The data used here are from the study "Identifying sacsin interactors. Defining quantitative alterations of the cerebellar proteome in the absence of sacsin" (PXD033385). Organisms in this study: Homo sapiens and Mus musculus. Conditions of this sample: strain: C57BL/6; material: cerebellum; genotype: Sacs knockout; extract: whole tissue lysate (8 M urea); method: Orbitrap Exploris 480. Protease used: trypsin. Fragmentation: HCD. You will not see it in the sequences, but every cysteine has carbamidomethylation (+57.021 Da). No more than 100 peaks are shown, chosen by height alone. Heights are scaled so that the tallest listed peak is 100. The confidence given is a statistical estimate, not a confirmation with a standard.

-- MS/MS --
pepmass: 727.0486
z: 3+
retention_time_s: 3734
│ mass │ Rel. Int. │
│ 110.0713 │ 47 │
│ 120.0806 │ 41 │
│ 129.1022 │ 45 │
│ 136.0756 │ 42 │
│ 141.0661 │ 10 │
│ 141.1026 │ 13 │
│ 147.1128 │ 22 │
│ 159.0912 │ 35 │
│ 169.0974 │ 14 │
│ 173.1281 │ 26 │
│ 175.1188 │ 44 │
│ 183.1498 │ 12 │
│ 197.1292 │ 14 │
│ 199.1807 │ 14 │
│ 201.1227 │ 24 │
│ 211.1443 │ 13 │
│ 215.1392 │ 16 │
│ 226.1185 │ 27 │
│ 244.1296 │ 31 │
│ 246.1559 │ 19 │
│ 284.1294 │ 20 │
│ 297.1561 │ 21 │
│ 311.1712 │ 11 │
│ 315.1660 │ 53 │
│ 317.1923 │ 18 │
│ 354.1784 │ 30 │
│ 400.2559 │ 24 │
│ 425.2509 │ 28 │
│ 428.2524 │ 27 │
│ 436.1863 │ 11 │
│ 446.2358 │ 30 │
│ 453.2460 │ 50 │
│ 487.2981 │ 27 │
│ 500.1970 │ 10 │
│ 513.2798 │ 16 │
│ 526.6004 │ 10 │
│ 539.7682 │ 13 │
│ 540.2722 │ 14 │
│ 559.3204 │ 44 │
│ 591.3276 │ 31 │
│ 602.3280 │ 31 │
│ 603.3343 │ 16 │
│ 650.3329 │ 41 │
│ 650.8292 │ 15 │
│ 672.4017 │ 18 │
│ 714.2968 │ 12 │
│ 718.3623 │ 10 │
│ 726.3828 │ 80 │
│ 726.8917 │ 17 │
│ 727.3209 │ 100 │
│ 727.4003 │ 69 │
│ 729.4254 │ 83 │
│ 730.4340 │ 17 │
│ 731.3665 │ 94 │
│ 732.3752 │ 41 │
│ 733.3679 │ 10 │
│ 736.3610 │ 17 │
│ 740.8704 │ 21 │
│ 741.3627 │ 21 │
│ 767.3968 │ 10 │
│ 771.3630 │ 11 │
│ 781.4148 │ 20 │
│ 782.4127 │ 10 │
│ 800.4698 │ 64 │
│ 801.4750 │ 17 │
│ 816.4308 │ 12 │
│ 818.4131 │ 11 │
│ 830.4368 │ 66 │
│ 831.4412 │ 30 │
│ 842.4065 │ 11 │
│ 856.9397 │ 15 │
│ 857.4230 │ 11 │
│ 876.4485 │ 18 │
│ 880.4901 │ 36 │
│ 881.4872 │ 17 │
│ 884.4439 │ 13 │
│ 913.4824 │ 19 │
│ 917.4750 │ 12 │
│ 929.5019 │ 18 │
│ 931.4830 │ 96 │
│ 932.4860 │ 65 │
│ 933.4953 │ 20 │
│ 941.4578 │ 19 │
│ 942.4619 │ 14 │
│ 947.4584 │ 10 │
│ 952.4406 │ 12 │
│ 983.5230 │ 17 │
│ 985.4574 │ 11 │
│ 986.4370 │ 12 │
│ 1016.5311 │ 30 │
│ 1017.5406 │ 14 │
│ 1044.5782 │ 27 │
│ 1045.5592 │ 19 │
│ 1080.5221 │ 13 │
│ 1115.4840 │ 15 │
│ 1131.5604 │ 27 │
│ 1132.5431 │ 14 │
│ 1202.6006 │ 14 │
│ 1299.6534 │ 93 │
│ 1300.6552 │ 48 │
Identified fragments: 175.1188 y1+, 246.1559 y2+, 317.1923 y3+, 446.2358 y4+, 559.3204 y5+, 672.4017 y6+, 729.4254 y7+, 800.4698 y8+, 929.5019 y9+, 1016.5311 y10+, 1131.5604 y11+, 1202.6006 y12+, 1299.6534 y13+, 650.3329 y13++, 876.4485 y19++, 244.1296 b3+, 315.1660 b4+, 428.2524 b5+, 781.4148 b10+, 880.4901 b11+, 226.1185 b3-H2O+, 297.1561 b4-H2O+, 400.2559 a5+, 354.1784 internal PGAAG, 453.2460 internal PGAAGV, 500.1970 internal PADSE, 650.8292 y13++ isotope, 730.4340 y7+ isotope, 782.4127 b10+ isotope, 801.4750 y8+ isotope, 881.4872 b11+ isotope, 1017.5406 y10+ isotope, 1300.6552 y13+ isotope
Peptide call: SGVALPGAAGVPADSEAGLLEAAR
Confidence: 99%
Close rivals: none in contention
Mods: none
Error: -1.9 ppm
Cleavages seen: 17 of 23
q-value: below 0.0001
Protein's organism: Mus musculus
Precursor neutral mass: 2178.124 Da
Probable co-eluting peptide: WNTDNTLGTEITVEDQLAR (3+, m/z 726.02): 487.2981 y4+, 602.3280 y5+, 731.3665 y6+, 830.4368 y7+, 931.4830 y8+